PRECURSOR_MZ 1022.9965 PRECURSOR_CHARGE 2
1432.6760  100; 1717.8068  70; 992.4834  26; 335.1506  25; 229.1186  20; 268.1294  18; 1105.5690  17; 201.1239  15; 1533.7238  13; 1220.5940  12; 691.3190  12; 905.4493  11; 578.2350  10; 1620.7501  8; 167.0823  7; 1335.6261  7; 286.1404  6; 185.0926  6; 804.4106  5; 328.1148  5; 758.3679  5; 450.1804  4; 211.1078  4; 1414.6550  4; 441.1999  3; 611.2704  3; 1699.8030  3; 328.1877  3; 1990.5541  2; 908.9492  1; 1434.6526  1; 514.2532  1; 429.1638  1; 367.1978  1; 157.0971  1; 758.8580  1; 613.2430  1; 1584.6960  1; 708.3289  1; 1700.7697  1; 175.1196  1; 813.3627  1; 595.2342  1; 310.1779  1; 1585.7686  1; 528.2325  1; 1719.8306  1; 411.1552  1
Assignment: EVVPSTPDDLSTLLQDC[+57.0215]R (confident)
Modifications: carbamidomethylation on C17 | Theoretical neutral mass: 2043.9783 Da | Error: +0.1 ppm | Cleavages seen: 16 of 17 | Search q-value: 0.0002 | Protein match: HECT-type E3 ubiquitin transferase (LOC113492745, A0A7E5VD20) | Measured neutral mass: 2043.978 Da
Identified fragments: y12 (1432.6760) | y15 (1717.8068) | y8 (992.4834) | y2 (335.1506) | b2 (229.1186) | int. PST-H2O (268.1294) | y9 (1105.5690) | a2 (201.1239) | y13 (1533.7238) | y10 (1220.5940) | y5 (691.3190) | y7 (905.4493) | y4 (578.2350) | y14 (1620.7501) | int. PS-H2O (167.0823) | y11 (1335.6261) | int. PST (286.1404) | int. PS (185.0926) | y6 (804.4106) | int. PDD (328.1148) | y13-H2O²⁺ (758.3679) | y3 (450.1804) | b2-H2O (211.1078) | y12-H2O (1414.6550) | int. PDDL (441.1999) | y15-H2O (1699.8030) | b3 (328.1877) | y16²⁺ (908.9492) | int. TPDD (429.1638) | int. PS-CO (157.0971) | y13-NH3²⁺ (758.8580) | int. PSTPDD (613.2430) | y12-NH3²⁺ (708.3289) | y15-NH3 (1700.7697) | y1 (175.1196) | b3-H2O (310.1779) | int. PDDLS (528.2325)

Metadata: Species in the dataset: Spodoptera frugiperda and Trichoplusia ni. The protease used was trypsin. Charge deconvolution was applied to those fragments whose charge was readable.